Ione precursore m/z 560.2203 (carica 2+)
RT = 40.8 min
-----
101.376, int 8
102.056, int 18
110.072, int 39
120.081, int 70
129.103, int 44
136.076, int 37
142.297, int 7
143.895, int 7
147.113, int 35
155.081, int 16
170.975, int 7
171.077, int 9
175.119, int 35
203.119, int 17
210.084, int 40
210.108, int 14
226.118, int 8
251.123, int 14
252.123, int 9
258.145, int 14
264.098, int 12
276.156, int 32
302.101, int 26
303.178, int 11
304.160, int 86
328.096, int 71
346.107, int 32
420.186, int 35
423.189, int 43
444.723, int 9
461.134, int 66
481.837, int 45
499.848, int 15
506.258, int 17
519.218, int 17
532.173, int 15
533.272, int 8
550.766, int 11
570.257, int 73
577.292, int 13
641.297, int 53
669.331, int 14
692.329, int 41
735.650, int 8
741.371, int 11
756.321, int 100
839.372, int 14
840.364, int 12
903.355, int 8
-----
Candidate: ESM(ox)DAFM(ox)EK
Conf.: firm
Modified residues: oxidation on M3 and oxidation on M7
Intensity explained: 47%
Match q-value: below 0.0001
Stretches of unproven order: E1-S2
Fragment matches: a1 = 102.056; immonium F = 120.081; y1-H2O = 129.103; y1 = 147.113; y2-H2O = 258.145; y2 = 276.156; b3-H2O = 346.107; y3 = 423.189; b4-H2O = 461.134; y4-CH4SO = 506.258; b5-H2O = 532.173; y4 = 570.257; y5-CH4SO = 577.292; y5 = 641.297; y6 = 756.321; y7 = 903.355

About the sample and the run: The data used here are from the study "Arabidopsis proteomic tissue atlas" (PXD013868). The biological source of the sample is Arabidopsis thaliana. Sample details: strain: Columbia-0; genotype: wild type. Digestion protease: trypsin. The mass spectrometer used was Q Exactive HF, with HCD as the fragmentation method.